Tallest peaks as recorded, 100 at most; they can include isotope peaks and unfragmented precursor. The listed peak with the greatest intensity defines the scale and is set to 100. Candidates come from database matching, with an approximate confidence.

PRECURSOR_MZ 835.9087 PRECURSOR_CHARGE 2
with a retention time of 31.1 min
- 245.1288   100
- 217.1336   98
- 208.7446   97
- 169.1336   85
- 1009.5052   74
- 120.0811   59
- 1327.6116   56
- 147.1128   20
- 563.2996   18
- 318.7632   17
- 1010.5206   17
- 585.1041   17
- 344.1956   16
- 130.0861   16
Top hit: FPVGTC[+57.0215]PSYVTESVK (90%)
PTMs: carbamidomethylation on C6 | Elemental formula: C75H115N17O24S | Calculated mass: 1669.8022 Da | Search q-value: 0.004 | Protein: Venom protein (A0A646QDU8) | Residues: 20-34
Peak assignments: 245.1288 [b2]; 217.1336 [a2]; 1009.5052 [y9]; 120.0811 [immonium F]; 1327.6116 [y12]; 147.1128 [y1]; 563.2996 [y5]; 344.1956 [b3]; 130.0861 [y1-NH3]

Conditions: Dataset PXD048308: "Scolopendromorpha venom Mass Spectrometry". Recorded for this sample: organism: Hemiscolopendra marginata; material: whole venom; extract: tryptic digest with spiked E. coli protein standards. Digested with trypsin. The data come from Q Exactive HF.